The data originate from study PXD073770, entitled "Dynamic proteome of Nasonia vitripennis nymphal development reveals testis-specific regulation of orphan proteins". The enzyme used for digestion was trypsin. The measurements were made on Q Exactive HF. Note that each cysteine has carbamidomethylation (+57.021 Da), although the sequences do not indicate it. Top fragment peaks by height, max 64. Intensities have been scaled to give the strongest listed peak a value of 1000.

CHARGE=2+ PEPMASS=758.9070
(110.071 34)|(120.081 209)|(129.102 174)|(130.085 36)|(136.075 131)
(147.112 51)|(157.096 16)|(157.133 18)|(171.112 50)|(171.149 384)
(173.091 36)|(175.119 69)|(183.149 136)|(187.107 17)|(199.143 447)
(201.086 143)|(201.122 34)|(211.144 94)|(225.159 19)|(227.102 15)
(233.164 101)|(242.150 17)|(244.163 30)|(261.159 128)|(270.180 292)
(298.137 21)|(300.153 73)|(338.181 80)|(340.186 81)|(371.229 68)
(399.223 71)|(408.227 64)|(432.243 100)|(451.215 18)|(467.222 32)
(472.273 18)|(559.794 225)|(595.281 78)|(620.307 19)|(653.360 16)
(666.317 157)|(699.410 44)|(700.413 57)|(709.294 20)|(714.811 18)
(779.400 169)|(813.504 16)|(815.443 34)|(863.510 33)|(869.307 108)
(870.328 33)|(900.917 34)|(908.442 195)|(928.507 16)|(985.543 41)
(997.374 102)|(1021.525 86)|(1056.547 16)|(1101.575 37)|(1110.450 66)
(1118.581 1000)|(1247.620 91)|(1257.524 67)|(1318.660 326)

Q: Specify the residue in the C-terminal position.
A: Residue: arginine (R).

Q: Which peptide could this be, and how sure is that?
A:
1. VVAEPLELAQEYR (99%)

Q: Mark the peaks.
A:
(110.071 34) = unassigned|(120.081 209) = unassigned|(129.102 174) = unassigned|(130.085 36) = unassigned|(136.075 131) = Y immonium
(147.112 51) = unassigned|(157.096 16) = unassigned|(157.133 18) = unassigned|(171.112 50) = internal-VA|(171.149 384) = a2
(173.091 36) = internal-AE-CO|(175.119 69) = y1|(183.149 136) = internal-PL-CO|(187.107 17) = unassigned|(199.143 447) = b2
(201.086 143) = internal-AE|(201.122 34) = unassigned|(211.144 94) = internal-PL|(225.159 19) = unassigned|(227.102 15) = internal-EP
(233.164 101) = unassigned|(242.150 17) = unassigned|(244.163 30) = unassigned|(261.159 128) = unassigned|(270.180 292) = b3
(298.137 21) = internal-AEP|(300.153 73) = internal-VAE|(338.181 80) = y2|(340.186 81) = internal-EPL|(371.229 68) = a4
(399.223 71) = b4|(408.227 64) = unassigned|(432.243 100) = unassigned|(451.215 18) = unassigned|(467.222 32) = y3
(472.273 18) = unassigned|(559.794 225) = y9++|(595.281 78) = y4|(620.307 19) = unassigned|(653.360 16) = unassigned
(666.317 157) = y5|(699.410 44) = unassigned|(700.413 57) = unassigned|(709.294 20) = unassigned|(714.811 18) = unassigned
(779.400 169) = y6|(813.504 16) = unassigned|(815.443 34) = unassigned|(863.510 33) = unassigned|(869.307 108) = unassigned
(870.328 33) = unassigned|(900.917 34) = unassigned|(908.442 195) = y7|(928.507 16) = unassigned|(985.543 41) = unassigned
(997.374 102) = unassigned|(1021.525 86) = y8|(1056.547 16) = unassigned|(1101.575 37) = unassigned|(1110.450 66) = unassigned
(1118.581 1000) = y9|(1247.620 91) = y10|(1257.524 67) = unassigned|(1318.660 326) = y11